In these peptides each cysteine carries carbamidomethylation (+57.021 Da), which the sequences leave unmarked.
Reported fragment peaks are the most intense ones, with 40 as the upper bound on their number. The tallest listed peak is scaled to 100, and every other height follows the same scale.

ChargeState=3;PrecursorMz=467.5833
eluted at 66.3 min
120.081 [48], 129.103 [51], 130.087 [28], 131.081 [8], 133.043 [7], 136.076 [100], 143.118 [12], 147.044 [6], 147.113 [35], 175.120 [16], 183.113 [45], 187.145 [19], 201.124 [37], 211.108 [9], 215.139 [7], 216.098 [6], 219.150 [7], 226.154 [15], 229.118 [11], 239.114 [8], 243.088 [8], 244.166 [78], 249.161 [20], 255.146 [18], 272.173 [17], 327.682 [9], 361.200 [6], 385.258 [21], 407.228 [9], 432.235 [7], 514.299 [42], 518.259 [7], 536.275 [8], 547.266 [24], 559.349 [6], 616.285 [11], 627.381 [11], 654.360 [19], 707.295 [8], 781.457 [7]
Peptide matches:
* GTNTEVATIELPR (90%)
PTMs: none
Calculated mass: 1399.7307 Da
Precursor mass error: -1.9 ppm
Explained intensity: 17%
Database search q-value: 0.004
Annotation:
120.081 [48] ?, 129.103 [51] ?, 130.087 [28] ?, 131.081 [8] a2, 133.043 [7] ?, 136.076 [100] ?, 143.118 [12] ?, 147.044 [6] ?, 147.113 [35] ?, 175.120 [16] y1, 183.113 [45] ?, 187.145 [19] ?, 201.124 [37] ?, 211.108 [9] ?, 215.139 [7] ?, 216.098 [6] ?, 219.150 [7] ?, 226.154 [15] ?, 229.118 [11] ?, 239.114 [8] ?, 243.088 [8] ?, 244.166 [78] ?, 249.161 [20] ?, 255.146 [18] y2-NH3, 272.173 [17] y2, 327.682 [9] ?, 361.200 [6] ?, 385.258 [21] y3, 407.228 [9] ?, 432.235 [7] ?, 514.299 [42] y4, 518.259 [7] ?, 536.275 [8] ?, 547.266 [24] ?, 559.349 [6] ?, 616.285 [11] ?, 627.381 [11] y5, 654.360 [19] ?, 707.295 [8] ?, 781.457 [7] y7-H2O

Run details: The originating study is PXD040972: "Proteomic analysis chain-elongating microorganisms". Conditions of this sample: organism: Clostridium kluyveri-dominated enrichment culture; material: cell pellet; medium: mineral medium. Enzymatic digestion was performed using trypsin. The instrument was Q Exactive, and the fragmentation method was HCD.